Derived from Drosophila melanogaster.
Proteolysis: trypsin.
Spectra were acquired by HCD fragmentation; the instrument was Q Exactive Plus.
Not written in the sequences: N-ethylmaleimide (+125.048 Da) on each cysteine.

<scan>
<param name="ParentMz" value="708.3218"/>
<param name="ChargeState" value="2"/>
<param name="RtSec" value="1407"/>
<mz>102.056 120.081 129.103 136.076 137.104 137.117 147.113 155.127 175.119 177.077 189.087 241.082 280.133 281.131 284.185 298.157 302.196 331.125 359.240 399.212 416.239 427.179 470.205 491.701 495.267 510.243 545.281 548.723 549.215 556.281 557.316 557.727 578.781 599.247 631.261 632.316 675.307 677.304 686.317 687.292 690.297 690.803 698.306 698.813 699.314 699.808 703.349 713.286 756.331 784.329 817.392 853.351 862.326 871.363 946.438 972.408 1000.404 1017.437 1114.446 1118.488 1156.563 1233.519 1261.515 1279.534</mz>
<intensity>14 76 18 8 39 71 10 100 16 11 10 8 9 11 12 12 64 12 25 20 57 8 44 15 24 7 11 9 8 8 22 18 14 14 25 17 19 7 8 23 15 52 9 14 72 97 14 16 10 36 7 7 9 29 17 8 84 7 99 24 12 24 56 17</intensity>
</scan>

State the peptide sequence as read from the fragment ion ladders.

The precursor has m/z 708.3218 and charge 2+, which gives a neutral mass of 1414.629 Da.

Reading from the C-terminal end, the y series starts at water plus a proton (19.018):
y1 155.127: +136.109 = K(+8.01)
y2 302.196: +147.069 = F
y3 416.239: +114.043 = N
y4 545.281: +129.042 = E
y5 632.316: +87.035 = S
y6 703.349: +71.033 = A
y7 817.392: +114.043 = N
y8 946.438: +129.046 = E
y10 1118.488: +172.050 = a gap that fits D + G (order open)
MH+ minus the last y ion: 297.15 = a gap, left open

Take a proton (1.007) as the start and read the b series from the N-terminus:
b? 298.157: +297.150 = a gap, left open
b? 470.205: +172.048 = a gap that fits D + G (order open)
b? 599.247: +129.042 = E
b? 713.286: +114.039 = N
b? 784.329: +71.043 = A
b? 871.363: +87.034 = S
b? 1000.404: +129.041 = E
b? 1114.446: +114.042 = N
b? 1261.515: +147.069 = F
From the final b ion to the whole peptide (MH+ minus water): 136.11 = K(+8.01)

So far the sequence reads [297.150][172.048]ENASENFK(+8), with masses in place of the unread parts.

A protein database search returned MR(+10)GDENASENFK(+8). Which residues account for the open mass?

The gap of 297.150 is MR(+10), calculated 297.150.
The gap of 172.048 is GD, calculated 172.048.
Peptide mass: 1414.627 Da (calculated).

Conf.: very strong, 99%
Ion assignments:
ion	m/z
y1	155.127
y2	302.196
y3	416.239
y4	545.281
y5	632.316
y6	703.349
y7	817.392
y8	946.438
y10	1118.488
b2	298.157
b4	470.205
b5	599.247
b6	713.286
b7	784.329
b8	871.363
b9	1000.404
b10	1114.446
b10++	557.727
b11	1261.515
b11++	631.261
y1-H2O	137.117
y2-H2O	284.185
y3-NH3	399.212
b2-NH3	281.131
b8-H2O	853.351
b8-H2O++	427.179
b9-H2O++	491.701
b10-H2O++	548.723
b10-NH3++	549.215
a7	756.331
a9	972.408
a11	1233.519
precursor-H2O++	699.314
precursor-NH3++	699.808
int. SEN	331.125
immonium E	102.056
immonium F	120.081